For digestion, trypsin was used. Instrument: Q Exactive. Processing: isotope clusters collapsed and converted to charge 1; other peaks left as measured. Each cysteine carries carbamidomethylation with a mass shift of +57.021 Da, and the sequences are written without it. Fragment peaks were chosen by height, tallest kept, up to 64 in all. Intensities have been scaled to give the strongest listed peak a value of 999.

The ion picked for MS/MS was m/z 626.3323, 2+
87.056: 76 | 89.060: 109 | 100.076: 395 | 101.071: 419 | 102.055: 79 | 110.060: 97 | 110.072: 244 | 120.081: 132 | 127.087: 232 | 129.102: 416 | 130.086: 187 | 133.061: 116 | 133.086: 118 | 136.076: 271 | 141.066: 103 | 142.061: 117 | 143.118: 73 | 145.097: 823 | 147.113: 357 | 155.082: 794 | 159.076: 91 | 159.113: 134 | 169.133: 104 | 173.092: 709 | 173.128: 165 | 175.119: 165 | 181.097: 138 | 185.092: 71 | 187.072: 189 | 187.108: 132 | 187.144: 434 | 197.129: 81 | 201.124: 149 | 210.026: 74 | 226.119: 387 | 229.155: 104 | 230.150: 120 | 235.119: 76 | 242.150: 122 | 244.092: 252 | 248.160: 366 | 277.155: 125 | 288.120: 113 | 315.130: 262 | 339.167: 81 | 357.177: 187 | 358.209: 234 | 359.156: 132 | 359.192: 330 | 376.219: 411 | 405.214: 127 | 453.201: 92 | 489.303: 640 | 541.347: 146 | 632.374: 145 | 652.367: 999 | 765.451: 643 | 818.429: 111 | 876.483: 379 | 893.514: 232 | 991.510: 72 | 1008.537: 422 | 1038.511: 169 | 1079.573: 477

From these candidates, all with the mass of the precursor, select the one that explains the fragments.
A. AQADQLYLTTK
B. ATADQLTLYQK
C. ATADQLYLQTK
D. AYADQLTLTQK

Answer: C, ATADQLYLQTK. Per candidate, the matched b and y ions number 2 for A, 8 for B, 11 for C and 3 for D.

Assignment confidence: confident, 99%
Peak assignments: 147.113 (y1) | 248.160 (y2) | 376.219 (y3) | 489.303 (y4) | 652.367 (y5) | 765.451 (y6) | 893.514 (y7) | 1008.537 (y8) | 1079.573 (y9) | 173.092 (b2) | 359.156 (b4) | 129.102 (y1-H2O) | 130.086 (y1-NH3) | 230.150 (y2-H2O) | 358.209 (y3-H2O) | 359.192 (y3-NH3) | 876.483 (y7-NH3) | 991.510 (y8-NH3) | 155.082 (b2-H2O) | 226.119 (b3-H2O) | 145.097 (a2) | 159.076 (AD-CO internal) | 187.072 (AD internal) | 242.150 (QL internal) | 244.092 (DQ internal) | 277.155 (LY internal) | 288.120 (TAD internal) | 315.130 (ADQ internal) | 357.177 (DQL internal) | 405.214 (QLY internal) | 101.071 (Q immonium) | 136.076 (Y immonium)